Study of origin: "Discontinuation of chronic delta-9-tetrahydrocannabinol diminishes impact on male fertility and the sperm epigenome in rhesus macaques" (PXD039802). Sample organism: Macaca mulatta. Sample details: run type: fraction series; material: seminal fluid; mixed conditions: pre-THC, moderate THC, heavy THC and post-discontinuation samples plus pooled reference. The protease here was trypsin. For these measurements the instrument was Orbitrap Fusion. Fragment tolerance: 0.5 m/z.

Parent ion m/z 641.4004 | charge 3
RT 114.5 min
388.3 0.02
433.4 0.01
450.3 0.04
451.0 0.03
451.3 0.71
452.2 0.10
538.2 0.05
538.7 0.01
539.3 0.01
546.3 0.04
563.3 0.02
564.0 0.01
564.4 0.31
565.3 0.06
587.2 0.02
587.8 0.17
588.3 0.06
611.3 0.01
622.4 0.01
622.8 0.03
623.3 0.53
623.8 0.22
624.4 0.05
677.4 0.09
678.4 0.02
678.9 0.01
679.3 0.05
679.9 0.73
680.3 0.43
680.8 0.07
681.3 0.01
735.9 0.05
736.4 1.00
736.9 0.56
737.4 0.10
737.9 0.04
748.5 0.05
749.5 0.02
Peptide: [TMTpro]-LDTLAQEVALLK[TMTpro] 90%
Theoretical neutral mass: 1921.1745 Da
Precursor error: +2.5 ppm
Share of listed intensity explained: 67%
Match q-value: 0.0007
Measured neutral mass: 1921.179 Da
Peaks accounted for: 451.3 y1 | 564.4 y2 | 677.4 y3 | 748.5 y4 | 538.2 b7(2+) | 587.8 b8(2+) | 623.3 b9(2+) | 679.9 b10(2+) | 736.4 b11(2+) | 546.3 y2-H2O | 452.2 y1 13C | 565.3 y2 13C | 678.4 y3 13C | 749.5 y4 13C